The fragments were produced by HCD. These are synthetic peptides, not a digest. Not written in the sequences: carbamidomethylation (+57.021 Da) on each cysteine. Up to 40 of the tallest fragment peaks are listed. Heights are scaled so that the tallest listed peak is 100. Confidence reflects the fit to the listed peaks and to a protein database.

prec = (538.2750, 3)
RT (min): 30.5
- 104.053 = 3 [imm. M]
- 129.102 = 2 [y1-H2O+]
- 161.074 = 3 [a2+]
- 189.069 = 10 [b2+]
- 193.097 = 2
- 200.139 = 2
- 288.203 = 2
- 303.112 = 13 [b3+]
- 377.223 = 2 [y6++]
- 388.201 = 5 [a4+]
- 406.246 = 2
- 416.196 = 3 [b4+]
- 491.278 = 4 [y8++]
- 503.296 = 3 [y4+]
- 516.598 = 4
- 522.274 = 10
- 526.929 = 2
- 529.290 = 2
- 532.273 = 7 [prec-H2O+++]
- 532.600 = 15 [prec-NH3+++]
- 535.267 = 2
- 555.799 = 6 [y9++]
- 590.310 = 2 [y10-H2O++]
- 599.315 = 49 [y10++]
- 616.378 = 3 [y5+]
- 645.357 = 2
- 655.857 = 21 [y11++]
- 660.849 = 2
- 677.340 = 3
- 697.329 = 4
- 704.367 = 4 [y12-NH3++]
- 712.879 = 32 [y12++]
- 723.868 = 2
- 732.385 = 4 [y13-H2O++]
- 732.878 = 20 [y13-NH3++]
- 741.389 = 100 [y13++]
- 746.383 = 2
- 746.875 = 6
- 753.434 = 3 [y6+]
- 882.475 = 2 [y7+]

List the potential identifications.
#1 MGNLSEVEHLAREK: 0.99